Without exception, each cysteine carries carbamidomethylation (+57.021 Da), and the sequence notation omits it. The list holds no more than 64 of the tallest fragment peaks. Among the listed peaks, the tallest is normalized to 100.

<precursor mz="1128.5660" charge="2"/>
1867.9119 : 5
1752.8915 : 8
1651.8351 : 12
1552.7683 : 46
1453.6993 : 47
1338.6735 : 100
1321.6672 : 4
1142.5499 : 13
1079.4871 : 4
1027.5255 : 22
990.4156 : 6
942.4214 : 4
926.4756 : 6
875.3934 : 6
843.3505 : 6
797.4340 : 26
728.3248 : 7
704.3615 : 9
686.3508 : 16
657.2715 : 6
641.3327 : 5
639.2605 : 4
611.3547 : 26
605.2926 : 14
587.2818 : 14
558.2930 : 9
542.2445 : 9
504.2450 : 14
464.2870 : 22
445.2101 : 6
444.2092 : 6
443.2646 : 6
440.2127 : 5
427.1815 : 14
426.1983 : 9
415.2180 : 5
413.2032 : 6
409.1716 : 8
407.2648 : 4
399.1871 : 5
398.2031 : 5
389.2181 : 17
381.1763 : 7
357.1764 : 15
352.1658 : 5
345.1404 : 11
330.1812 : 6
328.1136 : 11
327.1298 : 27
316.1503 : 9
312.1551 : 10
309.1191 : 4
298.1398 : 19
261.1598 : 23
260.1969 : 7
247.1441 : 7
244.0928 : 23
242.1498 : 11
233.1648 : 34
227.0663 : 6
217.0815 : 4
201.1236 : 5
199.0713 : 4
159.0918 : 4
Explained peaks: 1338.67 is y11; 1453.70 is y12; 1552.77 is y13; 233.16 is a2; 327.13 is internal-QDT-H2O; 611.35 is y5; 797.43 is y6; 261.16 is b2; 244.09 is internal-QD; 1027.53 is y8; 464.29 is y4; 298.14 is internal-DTV-H2O; 389.22 is b3; 686.35 is b6-H2O; 357.18 is internal-LQD; 427.18 is internal-DPVD; 504.25 is b4; 605.29 is b5; 587.28 is b5-H2O; 1142.55 is y9; 1651.84 is y14; 345.14 is internal-QDT; 242.15 is internal-LQ; 312.16 is internal-VDP; 316.15 is internal-DTV; 704.36 is b6; 542.24 is internal-PVDTE; 1752.89 is y15; 728.32 is internal-PVDTEW; 260.20 is y2; 926.48 is y7; 413.20 is internal-PVDT; 444.21 is internal-QDTV; 201.12 is internal-TV; 352.17 is internal-FGF; 415.22 is internal-DTVV; 1867.91 is y16; 199.07 is internal-DT-H2O; 217.08 is internal-DT; 159.09 is immonium W; 407.26 is y3
Rank 1: FLQDTVVDPVDTEWFGFLK 99%
Modifications: none
Chemical formula: C108H154N22O31
Calculated mass: 2255.1150 Da
Intensity explained: 83%
Bonds covered: 15 of 18
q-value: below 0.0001
From protein: Palmitoyl-protein thioesterase 1 (ppt1, A0A8P4GG57)
Residues the ladder does not order: F1-L2, P9-V10, L18-K19

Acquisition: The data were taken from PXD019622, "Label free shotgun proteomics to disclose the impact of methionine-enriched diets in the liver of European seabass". Species: Dicentrarchus labrax. Sample conditions: material: liver; time: 85 days of feeding. The protein sample was treated with trypsin for digestion. The instrument in this experiment was Q Exactive.